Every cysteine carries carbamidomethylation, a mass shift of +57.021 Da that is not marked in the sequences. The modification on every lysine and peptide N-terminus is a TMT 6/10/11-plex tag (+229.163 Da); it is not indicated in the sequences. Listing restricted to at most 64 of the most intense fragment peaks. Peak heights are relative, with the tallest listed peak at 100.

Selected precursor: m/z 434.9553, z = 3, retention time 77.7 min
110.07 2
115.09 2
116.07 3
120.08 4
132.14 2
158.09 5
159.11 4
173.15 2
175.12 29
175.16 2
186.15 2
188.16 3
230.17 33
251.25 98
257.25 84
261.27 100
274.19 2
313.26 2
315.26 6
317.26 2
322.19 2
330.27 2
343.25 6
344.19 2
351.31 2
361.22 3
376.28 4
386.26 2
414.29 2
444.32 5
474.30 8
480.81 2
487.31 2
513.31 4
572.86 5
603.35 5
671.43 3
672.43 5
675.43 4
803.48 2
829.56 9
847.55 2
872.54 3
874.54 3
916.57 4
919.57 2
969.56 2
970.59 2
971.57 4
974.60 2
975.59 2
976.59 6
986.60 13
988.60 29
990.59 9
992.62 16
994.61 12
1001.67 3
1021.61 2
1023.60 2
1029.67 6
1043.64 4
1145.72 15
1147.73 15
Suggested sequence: IKEISVR (confidence 90%)
Mods: only the fixed ones
Monoisotopic mass: 1301.8437 Da
Precursor error: +0.3 ppm
Intensity explained: 19%
Backbone bonds with an ion: 6 of 6
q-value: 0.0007
Protein's organism: Mytilus galloprovincialis
Measured neutral mass: 1301.844 Da
Order taken from the database: none
Assignments:
y1-NH3	158.09
y1	175.12
cleaved tag	230.17
y2	274.19
a1	315.26
b1	343.25
y3-NH3	344.19
y3	361.22
y4	474.30
y6(2+)	480.81
y5	603.35
b3	829.56
a5	1001.67
b5	1029.67

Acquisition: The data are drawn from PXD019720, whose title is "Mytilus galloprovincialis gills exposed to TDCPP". Organism: Mytilus galloprovincialis. Conditions of this sample: run type: fraction series; material: gills; mixed conditions: control, solvent control (acetone) and TDCPP 10 µg/L at 7 and 28 days; extract: high pH reversed-phase peptide fraction; fraction: fraction 7. The proteins had been digested by trypsin. MS/MS acquired on LTQ Orbitrap Elite.